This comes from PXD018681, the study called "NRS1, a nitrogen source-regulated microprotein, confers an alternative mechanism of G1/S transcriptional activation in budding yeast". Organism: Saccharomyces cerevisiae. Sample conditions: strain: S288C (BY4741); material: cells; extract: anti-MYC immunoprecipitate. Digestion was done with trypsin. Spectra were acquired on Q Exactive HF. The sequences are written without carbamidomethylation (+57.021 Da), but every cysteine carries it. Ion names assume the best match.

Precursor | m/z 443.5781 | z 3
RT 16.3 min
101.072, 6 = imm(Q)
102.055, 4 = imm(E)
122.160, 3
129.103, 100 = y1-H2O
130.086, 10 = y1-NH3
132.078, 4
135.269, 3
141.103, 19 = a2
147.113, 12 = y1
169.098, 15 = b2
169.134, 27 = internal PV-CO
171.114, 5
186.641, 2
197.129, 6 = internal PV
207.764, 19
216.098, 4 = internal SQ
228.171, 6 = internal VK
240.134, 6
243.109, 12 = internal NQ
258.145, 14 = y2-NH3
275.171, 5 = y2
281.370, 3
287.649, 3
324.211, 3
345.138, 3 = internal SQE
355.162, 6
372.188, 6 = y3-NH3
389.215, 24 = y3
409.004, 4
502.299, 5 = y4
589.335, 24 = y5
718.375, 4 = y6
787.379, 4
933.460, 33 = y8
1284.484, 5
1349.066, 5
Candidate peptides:
1) APVKSQESINQK, very high, 99%
PTMs: none; Molecular formula: C56H97N17O20; Theoretical neutral mass: 1327.7096 Da; Bonds covered: 8 of 11; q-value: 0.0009; From protein: Large ribosomal subunit protein eL30 (RPL30, P14120); Residues: 2-13; Protein's organism: Saccharomyces cerevisiae; Neutral mass: 1327.712 Da